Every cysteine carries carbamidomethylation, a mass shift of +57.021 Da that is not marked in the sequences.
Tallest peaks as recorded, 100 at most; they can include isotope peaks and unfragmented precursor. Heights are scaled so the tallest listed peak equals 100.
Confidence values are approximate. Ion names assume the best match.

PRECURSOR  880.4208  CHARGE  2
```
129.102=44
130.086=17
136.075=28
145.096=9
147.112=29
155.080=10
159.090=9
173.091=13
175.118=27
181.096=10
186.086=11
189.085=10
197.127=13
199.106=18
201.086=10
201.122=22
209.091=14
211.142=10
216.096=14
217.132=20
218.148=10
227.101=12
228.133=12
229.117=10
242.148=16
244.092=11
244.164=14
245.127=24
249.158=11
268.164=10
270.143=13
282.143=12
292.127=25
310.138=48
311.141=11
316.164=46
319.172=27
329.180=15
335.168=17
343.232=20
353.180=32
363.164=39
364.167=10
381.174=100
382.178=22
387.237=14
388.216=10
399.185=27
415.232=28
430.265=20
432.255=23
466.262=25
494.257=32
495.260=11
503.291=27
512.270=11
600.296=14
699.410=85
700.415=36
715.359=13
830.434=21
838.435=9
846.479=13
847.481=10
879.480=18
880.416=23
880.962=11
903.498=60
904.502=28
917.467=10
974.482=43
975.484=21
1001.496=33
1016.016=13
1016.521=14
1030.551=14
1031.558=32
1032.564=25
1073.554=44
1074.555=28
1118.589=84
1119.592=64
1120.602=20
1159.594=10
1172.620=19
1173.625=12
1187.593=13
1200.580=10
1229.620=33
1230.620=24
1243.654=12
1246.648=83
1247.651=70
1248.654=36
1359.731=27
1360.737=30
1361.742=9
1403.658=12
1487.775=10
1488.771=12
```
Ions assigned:
| m/z | ion |
|---|---|
| 147.112 | y1 +K |
| 343.232 | y3 +PV |
| 430.265 | y4 +S |
| 830.434 | y7 +DWV |
| 1030.551 | y9 +SI |
| 1159.594 | y10 +E |
| 1403.658 | y12 +DE |
| 229.117 | b2 +VE |
| 129.102 | y1-H2O |
| 130.086 | y1-NH3 |
| 201.122 | a2 |
| 329.180 | a3 |
| 880.416 | precursor^2 |
| 159.090 | imm W |
ID: VEQDEESIDWVSPVK (90%)
Modified residues: none; Theoretical neutral mass: 1758.8312 Da; Explained intensity: 11%; Bond coverage: 8 of 14; Organism: Sparus aurata; Neutral mass: 1758.827 Da; Residues whose order the peaks leave open: V1-E2, D4-E5, S7-I8, D9-V11, P13-V14
Looks chimeric with: ASIPFAVVGSNQQIEAK (2+), giving y2 218.148, y8 917.467, y9 974.482, y10 1073.554, y11 1172.620, y12 1243.654, y14 1487.775

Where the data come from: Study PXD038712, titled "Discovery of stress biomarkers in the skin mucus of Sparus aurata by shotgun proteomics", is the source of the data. The specimen is from Sparus aurata. Experimental condition: material: skin mucus; treatment: hypoxia. Protease used: trypsin. Instrument = Q Exactive.